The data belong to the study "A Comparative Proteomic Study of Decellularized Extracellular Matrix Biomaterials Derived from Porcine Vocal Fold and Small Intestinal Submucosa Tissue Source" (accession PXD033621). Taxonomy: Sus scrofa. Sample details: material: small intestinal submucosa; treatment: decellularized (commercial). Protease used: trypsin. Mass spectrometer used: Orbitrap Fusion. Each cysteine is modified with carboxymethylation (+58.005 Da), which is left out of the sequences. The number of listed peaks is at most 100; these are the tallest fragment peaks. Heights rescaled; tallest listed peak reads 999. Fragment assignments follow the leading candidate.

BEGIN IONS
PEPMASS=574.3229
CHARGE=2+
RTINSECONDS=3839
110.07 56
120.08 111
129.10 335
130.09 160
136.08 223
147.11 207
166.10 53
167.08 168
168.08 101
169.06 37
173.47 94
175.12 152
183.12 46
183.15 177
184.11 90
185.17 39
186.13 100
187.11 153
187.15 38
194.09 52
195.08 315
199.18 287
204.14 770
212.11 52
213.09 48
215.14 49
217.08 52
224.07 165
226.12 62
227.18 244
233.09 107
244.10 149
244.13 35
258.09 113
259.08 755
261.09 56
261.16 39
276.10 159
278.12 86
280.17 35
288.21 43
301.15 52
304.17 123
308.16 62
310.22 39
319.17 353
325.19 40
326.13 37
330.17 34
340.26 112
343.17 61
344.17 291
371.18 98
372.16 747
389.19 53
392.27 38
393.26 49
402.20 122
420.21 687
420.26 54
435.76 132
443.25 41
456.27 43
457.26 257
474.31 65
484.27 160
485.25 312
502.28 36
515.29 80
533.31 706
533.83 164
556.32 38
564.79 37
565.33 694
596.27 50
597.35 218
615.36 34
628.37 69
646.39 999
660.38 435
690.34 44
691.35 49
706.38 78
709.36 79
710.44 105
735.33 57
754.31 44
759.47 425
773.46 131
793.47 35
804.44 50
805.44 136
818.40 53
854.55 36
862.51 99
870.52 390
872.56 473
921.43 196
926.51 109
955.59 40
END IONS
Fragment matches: y1 (147.11); y2 (204.14); y3 (319.17); y4 (420.21); y6 (646.39); y7 (759.47); y8 (872.56); b2 (276.10); b3 (389.19); b4 (502.28); b5 (615.36); y1-H2O (129.10); y1-NH3 (130.09); y2-H2O (186.13); y2-NH3 (187.11); y3-H2O (301.15); y4-H2O (402.20); y5-H2O (515.29); y8-H2O (854.55); b2-CH4SO (212.11); b2-H2O (258.09); b2-NH3 (259.08); b3-CH4SO (325.19); b3-H2O (371.18); b3-NH3 (372.16); b4-H2O (484.27); b4-NH3 (485.25); b5-H2O (597.35); b6-H2O (710.44); b8-H2O (926.51); prec-H2O++ (565.33); int(IT-CO) (187.15); int(LI-CO) (199.18); int(IT) (215.14); int(TD) (217.08); int(LI) (227.18); int(ITD) (330.17); int(LII) (340.26)
Candidates, best first:
1. QM(+15.99)LIIITDGK | very strong
PTMs: oxidation on M2 | Elemental formula: C50H90N12O16S | Theoretical neutral mass: 1146.6318 Da | Precursor mass error: -0.5 ppm | Share of listed intensity explained: 58% | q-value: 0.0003 | Measured neutral mass: 1146.631 Da